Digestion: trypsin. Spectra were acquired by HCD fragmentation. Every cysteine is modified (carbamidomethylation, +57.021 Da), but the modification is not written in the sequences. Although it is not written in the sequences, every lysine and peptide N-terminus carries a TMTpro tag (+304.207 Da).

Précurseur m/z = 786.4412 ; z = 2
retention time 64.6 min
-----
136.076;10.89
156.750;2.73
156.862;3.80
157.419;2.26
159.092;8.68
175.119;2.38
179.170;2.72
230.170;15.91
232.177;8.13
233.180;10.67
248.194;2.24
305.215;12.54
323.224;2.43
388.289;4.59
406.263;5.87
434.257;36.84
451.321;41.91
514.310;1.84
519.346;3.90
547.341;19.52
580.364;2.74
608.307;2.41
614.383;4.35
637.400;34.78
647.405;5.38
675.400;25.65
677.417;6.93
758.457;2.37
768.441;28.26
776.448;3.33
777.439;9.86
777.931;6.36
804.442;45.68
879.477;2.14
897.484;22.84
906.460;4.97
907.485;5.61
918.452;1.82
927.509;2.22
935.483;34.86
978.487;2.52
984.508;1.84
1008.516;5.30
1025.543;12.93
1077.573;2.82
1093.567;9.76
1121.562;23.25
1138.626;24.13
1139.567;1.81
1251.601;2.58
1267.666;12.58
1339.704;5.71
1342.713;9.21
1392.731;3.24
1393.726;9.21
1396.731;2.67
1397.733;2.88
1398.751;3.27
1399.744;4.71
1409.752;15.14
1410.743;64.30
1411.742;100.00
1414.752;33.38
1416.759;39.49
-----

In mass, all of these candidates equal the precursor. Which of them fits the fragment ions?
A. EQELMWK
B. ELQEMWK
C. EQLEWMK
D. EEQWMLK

Candidate B, ELQEMWK. The number of matched b and y ions is 8 for A, 12 for B, 8 for C and 4 for D.

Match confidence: 0.99
Interpreted peaks: 159.092 imm W; 305.215 cleaved tag; 406.263 a1; 434.257 b1; 451.321 y1; 519.346 a2; 547.341 b2; 637.400 y2; 647.405 a3; 675.400 b3; 768.441 y3; 776.448 a4; 777.439 prec-H2O^2+; 777.931 prec-NH3^2+; 804.442 b4; 879.477 y4-H2O; 897.484 y4; 907.485 a5; 918.452 b5-NH3; 935.483 b5; 1008.516 y5-NH3; 1025.543 y5; 1093.567 a6; 1121.562 b6; 1138.626 y6